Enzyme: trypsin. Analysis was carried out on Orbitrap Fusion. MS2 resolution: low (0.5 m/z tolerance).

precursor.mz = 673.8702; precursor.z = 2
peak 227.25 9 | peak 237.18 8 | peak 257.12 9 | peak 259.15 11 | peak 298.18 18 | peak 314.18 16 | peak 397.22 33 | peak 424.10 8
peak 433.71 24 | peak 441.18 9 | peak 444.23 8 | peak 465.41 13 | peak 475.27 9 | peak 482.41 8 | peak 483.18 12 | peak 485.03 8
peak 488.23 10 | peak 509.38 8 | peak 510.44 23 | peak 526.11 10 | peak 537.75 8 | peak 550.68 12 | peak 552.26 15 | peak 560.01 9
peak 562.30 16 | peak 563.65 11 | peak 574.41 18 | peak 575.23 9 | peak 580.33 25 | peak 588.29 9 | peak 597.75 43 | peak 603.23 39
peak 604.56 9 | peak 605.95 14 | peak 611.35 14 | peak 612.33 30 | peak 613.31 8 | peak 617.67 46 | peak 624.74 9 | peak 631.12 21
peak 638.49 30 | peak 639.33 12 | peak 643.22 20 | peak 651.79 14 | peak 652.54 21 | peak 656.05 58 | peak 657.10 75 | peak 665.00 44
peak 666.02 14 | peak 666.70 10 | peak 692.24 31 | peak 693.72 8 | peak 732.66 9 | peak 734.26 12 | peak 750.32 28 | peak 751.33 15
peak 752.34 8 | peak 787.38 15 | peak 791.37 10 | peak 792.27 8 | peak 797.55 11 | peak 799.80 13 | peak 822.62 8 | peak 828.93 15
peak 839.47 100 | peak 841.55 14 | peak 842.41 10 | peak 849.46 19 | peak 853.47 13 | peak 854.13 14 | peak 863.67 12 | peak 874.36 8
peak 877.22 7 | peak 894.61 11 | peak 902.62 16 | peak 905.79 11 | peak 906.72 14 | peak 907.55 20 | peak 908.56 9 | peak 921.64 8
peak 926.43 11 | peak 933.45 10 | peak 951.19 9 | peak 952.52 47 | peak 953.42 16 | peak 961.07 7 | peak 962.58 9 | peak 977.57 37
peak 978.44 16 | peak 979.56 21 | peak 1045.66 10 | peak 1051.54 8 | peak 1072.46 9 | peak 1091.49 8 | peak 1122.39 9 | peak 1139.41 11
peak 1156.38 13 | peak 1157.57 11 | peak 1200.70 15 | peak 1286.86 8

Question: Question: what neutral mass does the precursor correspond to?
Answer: Applying (m/z − 1.00728) × 2 yields 1345.726 Da.

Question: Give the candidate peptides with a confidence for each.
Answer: AANIAGVFEDLVK [98%]

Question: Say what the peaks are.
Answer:
603.23  y5
750.32  y6
849.46  y7
977.57  y9
638.49  y12^2+
257.12  b3
441.18  b5
1200.70  b12
424.10  b5-NH3
580.33  b7-NH3
665.00  precursor-H2O^2+
751.33  y6 M+1
978.44  y9 M+1

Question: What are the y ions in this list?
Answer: y5, y6, y7, y9 and y12.

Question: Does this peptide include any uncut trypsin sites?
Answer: Missed sites: 0.